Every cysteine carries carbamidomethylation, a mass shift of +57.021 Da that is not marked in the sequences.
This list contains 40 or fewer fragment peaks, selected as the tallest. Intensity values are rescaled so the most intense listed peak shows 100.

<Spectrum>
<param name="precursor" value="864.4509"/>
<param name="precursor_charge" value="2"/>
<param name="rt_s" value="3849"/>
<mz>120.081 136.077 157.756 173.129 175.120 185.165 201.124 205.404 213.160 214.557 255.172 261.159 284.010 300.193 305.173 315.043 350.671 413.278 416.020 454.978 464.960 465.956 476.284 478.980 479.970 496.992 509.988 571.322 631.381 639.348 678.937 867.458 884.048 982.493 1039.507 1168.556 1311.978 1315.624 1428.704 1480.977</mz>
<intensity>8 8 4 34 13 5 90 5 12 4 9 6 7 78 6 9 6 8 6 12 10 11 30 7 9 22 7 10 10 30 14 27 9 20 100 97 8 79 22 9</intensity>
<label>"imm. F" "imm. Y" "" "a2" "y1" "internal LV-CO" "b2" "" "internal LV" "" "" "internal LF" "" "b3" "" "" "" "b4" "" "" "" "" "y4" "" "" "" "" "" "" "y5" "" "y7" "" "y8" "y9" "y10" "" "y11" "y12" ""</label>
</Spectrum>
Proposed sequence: SLVLFEGDEVYSTIR - very strong
PTMs: none
Calculated mass: 1726.8778 Da
Bond coverage: 10 of 14
Taxon: Homo sapiens
Residues whose order the peaks leave open: S1-L2, E9-V10, S12-I14

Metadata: Taxon: Homo sapiens. Fragment ions were generated by HCD.